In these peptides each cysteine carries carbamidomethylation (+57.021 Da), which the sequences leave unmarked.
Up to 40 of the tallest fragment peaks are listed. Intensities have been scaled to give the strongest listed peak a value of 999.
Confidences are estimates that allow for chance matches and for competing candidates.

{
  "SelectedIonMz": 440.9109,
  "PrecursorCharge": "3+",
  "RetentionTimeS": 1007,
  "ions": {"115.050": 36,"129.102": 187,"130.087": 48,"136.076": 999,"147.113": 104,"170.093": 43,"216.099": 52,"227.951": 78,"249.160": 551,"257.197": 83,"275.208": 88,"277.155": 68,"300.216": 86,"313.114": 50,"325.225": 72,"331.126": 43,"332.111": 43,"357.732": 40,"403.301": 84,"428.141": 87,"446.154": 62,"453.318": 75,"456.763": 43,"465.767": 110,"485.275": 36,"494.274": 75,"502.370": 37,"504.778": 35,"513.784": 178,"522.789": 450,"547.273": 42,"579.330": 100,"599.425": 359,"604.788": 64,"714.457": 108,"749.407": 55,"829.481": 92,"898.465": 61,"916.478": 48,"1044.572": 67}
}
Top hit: YLGGTDDPVKKK (confidence 0.99)
PTMs: none
Chemical formula: C59H97N15O19
Mass error: +1.8 ppm
Matched intensity: 87%
Bonds covered: 11 of 11
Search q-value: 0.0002
Precursor neutral mass: 1319.711 Da
Peaks accounted for:
  147.113 y1+
  275.208 y2+
  403.301 y3+
  502.370 y4+
  599.425 y5+
  300.216 y5++
  714.457 y6+
  357.732 y6++
  829.481 y7+
  465.767 y8++
  494.274 y9++
  1044.572 y10+
  522.789 y10++
  579.330 y11++
  277.155 b2+
  129.102 y1-H2O+
  130.087 y1-NH3+
  257.197 y2-H2O+
  456.763 y8-H2O++
  485.275 y9-H2O++
  513.784 y10-H2O++
  249.160 a2+
  115.050 int. GG
  216.099 int. GGT
  325.225 int. PVK
  331.126 int. GGTD
  332.111 int. TDD
  453.318 int. PVKK
  136.076 immonium Y

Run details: The study covers Mus musculus and Heterocephalus glaber. Sample details: extract: in-gel tryptic digest. The proteins were cleaved with trypsin. For these measurements the instrument was Orbitrap Exploris 480 and fragmentation was done by HCD.